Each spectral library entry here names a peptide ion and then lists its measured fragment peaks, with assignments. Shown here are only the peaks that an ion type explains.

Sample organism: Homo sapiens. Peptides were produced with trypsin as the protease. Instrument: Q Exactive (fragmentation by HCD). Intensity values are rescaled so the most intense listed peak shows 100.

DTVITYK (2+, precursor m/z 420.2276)
72.081[100] [V immonium];74.061[24] [T immonium];84.081[35] [K-NH3 immonium];86.097[96] [L/I immonium];88.040[16] [a1];101.108[2] [K immonium];129.102[55] [y1-H2O];130.086[22] [y1-NH3]
136.075[36] [Y immonium];147.112[50] [y1];173.128[23] [TV-CO internal];183.112[10] [TV-H2O internal];185.164[14] [VI-CO internal];187.143[8] [IT-CO internal];189.086[53] [a2];197.129[5] [IT-H2O internal]
199.071[20] [b2-H2O];201.123[9] [TV internal];213.159[11] [VI internal];215.138[10] [IT internal];217.081[21] [b2];237.122[19] [TY-CO internal];265.118[3] [TY internal];292.165[7] [y2-H2O]
296.196[9] [TVI-H2O internal];298.139[11] [b3-H2O];310.175[39] [y2];314.207[7] [TVI internal];411.222[36] [y3];506.296[4] [y4-H2O];524.307[22] [y4];623.380[11] [y5]
How sure: secure, 99%

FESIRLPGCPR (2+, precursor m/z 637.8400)
102.055[5] [E immonium];112.087[27] [R-NH3 immonium];120.081[100] [F immonium];157.108[5] [y1-H2O];158.092[13] [y1-NH3];173.128[18] [SI-CO internal];175.119[41] [y1];201.123[9] [SI internal]
249.123[61] [a2];255.145[46] [y2-NH3];258.090[4] [PGC internal];272.171[29] [y2];277.118[43] [b2];346.140[15] [b3-H2O];357.225[5] [SIR internal];358.155[2] [y3-NH3]
364.149[25] [b3];375.179[5] [y3];391.211[2] [y7-NH3²⁺];399.721[2] [y7²⁺];432.203[6] [y4];456.263[8] [y8²⁺];459.223[5] [b4-H2O];490.776[2] [y9-H2O²⁺]
491.274[4] [y9-NH3²⁺];499.781[55] [y9²⁺];512.228[10] [y5-NH3];529.254[80] [y5];564.309[4] [y10²⁺];605.340[4] [a5];616.315[6] [b5-NH3];628.835[23] [p-H2O²⁺]
633.338[25] [b5];642.342[35] [y6];718.424[9] [a6];746.418[8] [b6];781.415[24] [y7-NH3];894.499[8] [y8-NH3];900.494[5] [b8];975.503[14] [a9]
981.530[31] [y9-NH3];1003.505[26] [b9];1100.542[2] [b10];1110.580[7] [y10-NH3]
How sure: secure, 99%

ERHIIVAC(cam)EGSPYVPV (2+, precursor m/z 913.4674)
133.043[5] [C(cam) immonium];136.076[10] [Y immonium];157.097[2] [SP-CO internal];185.092[2] [SP internal];197.128[6] [y2-H2O];215.139[100] [y2];232.075[4] [AC(cam) internal];233.128[29] [PY-CO internal]
242.113[2] [GSP internal];251.150[2] [HI internal];261.123[24] [PY internal];269.124[3] [b2-NH3];286.151[3] [b2];290.080[3] [C(cam)E internal];296.196[2] [y3-H2O];314.207[5] [y3]
347.100[5] [C(cam)EG internal];348.155[1] [SPY internal];360.190[5] [PYV internal];361.115[2] [AC(cam)E internal];423.209[2] [b3];434.135[2] [C(cam)EGS internal];490.257[4] [b8²⁺];508.301[3] [a4]
519.270[2] [b4-NH3];536.293[8] [b4];554.783[3] [b9²⁺];583.295[5] [b10²⁺];617.806[13] [b11-H2O²⁺];621.385[4] [a5];626.812[6] [b11²⁺];631.372[2] [b5-H2O]
649.381[15] [b5];666.332[3] [b12-H2O²⁺];675.341[4] [b12²⁺];720.454[5] [a6];730.437[2] [b6-H2O];731.429[2] [b6-NH3];748.449[19] [b6];756.864[2] [b13²⁺]
791.490[2] [a7];819.485[11] [b7];951.523[2] [a8];979.523[4] [b8];1080.566[2] [a9];1108.561[7] [b9];1165.579[5] [b10];1224.615[10] [a11]
1234.599[17] [b11-H2O];1252.609[18] [b11];1484.728[9] [a13];1512.723[10] [b13];1583.798[34] [a14];1611.785[8] [b14]
How sure: secure, 99%

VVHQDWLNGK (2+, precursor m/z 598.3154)
84.045[4] [Q-NH3 immonium];84.081[30] [K-NH3 immonium];86.097[24] [L/I immonium];87.056[4] [N immonium];101.071[4] [Q immonium];101.108[3] [K immonium];110.072[100] [H immonium];129.102[26] [y1-H2O]
130.086[12] [y1-NH3];147.113[13] [y1];159.091[10] [W immonium];171.149[29] [a2];186.123[8] [y2-H2O];187.107[4] [y2-NH3];199.143[3] [b2];204.134[37] [y2]
228.134[2] [LN internal];237.135[9] [VH internal];244.092[4] [QD internal];266.125[19] [HQ internal];300.169[1] [y3-H2O];301.150[15] [y3-NH3];302.113[6] [DW internal];318.175[24] [y3]
336.203[21] [b3];381.151[14] [HQD internal];414.238[5] [y4-NH3];430.172[6] [QDW internal];431.262[7] [y4];464.258[3] [b4];480.219[4] [VHQD internal];490.732[6] [y8-NH3²⁺]
499.245[14] [y8²⁺];543.258[2] [QDWL internal];567.231[9] [HQDW internal];579.291[9] [b5];600.313[2] [y5-NH3];617.346[6] [y5];714.347[1] [y6-H2O];715.346[3] [y6-NH3]
732.370[11] [y6];737.372[3] [a6];765.370[5] [b6];842.414[3] [y7-H2O];843.401[8] [y7-NH3];860.430[9] [y7];861.421[5] [b7-NH3];878.442[1] [b7]
997.485[5] [y8]
How sure: secure, 99%

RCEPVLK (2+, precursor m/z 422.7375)
70.066[44] [P immonium];72.082[27] [V immonium];84.045[6] [E-H2O immonium];84.081[48] [K-NH3 immonium];86.097[100] [L/I immonium];101.108[3] [K immonium];102.055[3] [E immonium];112.087[6] [R-NH3 immonium]
129.102[56] [y1-H2O];130.086[33] [y1-NH3];147.112[36] [y1];242.187[3] [y2-H2O];260.116[3] [b2];260.196[11] [y2];361.164[2] [a3];372.134[2] [b3-NH3]
389.159[22] [b3];486.211[11] [b4];557.287[26] [a5];585.282[26] [b5];670.373[11] [a6];698.364[5] [b6]
How sure: probable, 95%